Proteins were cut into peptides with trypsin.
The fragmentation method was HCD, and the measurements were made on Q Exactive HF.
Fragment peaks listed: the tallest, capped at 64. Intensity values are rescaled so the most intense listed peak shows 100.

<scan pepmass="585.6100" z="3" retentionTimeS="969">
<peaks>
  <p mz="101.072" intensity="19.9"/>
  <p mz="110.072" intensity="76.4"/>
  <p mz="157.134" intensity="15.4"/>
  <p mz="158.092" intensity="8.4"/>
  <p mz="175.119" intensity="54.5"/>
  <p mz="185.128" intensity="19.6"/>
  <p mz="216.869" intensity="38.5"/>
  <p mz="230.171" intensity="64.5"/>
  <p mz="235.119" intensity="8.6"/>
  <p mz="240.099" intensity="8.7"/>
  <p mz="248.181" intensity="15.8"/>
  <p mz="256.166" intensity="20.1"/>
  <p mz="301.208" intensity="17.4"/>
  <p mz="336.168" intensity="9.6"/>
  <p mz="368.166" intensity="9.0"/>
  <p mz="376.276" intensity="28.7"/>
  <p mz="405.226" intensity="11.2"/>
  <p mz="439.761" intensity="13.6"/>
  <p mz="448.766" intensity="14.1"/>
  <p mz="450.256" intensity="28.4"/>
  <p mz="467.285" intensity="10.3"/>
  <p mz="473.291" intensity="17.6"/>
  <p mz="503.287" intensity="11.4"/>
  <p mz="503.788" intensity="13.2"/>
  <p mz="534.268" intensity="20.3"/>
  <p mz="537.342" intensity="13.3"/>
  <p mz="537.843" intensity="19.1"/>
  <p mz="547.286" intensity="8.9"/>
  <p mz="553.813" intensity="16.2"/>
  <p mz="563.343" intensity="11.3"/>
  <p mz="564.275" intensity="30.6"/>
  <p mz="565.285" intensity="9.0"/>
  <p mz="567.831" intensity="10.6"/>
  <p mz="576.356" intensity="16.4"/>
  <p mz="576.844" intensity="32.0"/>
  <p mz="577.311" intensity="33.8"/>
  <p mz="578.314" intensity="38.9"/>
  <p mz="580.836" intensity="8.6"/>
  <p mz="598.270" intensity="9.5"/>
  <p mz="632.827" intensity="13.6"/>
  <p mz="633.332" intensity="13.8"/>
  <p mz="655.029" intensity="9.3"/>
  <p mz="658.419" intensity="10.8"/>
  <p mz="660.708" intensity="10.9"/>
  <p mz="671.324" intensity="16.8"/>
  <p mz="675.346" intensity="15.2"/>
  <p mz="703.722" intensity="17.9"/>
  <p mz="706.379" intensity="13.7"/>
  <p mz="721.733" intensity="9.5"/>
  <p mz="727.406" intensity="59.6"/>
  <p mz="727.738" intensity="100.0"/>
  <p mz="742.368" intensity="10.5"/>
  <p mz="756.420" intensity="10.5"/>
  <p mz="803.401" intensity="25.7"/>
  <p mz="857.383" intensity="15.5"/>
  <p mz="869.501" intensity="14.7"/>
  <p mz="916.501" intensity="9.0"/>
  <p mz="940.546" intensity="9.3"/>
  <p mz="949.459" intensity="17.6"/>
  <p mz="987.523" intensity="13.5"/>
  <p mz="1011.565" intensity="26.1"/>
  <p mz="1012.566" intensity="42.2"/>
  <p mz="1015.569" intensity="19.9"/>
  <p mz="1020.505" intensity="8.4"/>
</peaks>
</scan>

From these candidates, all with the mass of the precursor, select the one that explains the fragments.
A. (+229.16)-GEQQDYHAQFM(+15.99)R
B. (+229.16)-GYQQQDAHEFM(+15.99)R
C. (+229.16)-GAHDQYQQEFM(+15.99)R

Candidate B, (+229.16)-GYQQQDAHEFM(+15.99)R. Matched b and y fragment ions: 2 for A, 9 for B and 3 for C.

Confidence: 0.99
Marked peaks: {"175.119": "y1 +R", "235.119": "y3^2 +FM(+15.99)", "598.270": "y4 +E", "368.166": "y5^2 +H", "450.256": "b2 +(+229.16)-GY", "578.314": "b3 +Q", "706.379": "b4 +Q", "949.459": "b6 +QD", "1020.505": "b7 +A", "158.092": "y1-17", "405.226": "y3-64", "534.268": "y4-64", "671.324": "y5-64", "336.168": "y5-64^2", "742.368": "y6-64", "564.275": "precursor-64^3", "101.072": "imm(Q)", "110.072": "imm(H)", "230.171": "cleaved tag"}